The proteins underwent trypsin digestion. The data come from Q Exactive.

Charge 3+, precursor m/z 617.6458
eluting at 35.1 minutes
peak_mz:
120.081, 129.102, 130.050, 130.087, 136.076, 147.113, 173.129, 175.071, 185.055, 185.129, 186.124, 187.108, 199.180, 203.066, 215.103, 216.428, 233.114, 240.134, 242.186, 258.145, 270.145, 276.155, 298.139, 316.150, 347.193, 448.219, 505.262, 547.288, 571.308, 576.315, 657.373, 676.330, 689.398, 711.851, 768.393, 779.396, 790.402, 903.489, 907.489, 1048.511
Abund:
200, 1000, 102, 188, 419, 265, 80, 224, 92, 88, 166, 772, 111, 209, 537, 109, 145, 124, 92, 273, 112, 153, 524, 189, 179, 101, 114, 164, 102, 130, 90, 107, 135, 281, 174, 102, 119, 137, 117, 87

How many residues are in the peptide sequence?
A total of 17 residues.

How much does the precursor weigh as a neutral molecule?
Taking the proton mass 1.00728 off the m/z and then multiplying by 3 gives 1849.916 Da.

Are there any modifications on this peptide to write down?
No, there is none to report.

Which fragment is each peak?
147.113 y1; 276.155 y2; 347.193 y3; 505.262 y5; 676.330 y12^2; 711.851 y13^2; 768.393 y14^2; 203.066 b2; 316.150 b3; 571.308 b6; 129.102 y1-18; 130.087 y1-17; 258.145 y2-18; 185.055 b2-18; 298.139 b3-18; 175.071 a2; 185.129 int LA; 136.076 imm Y

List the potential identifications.
DSLLAAVRDNYQSAAEK
Conf.: 0.99
Competing matches: nothing close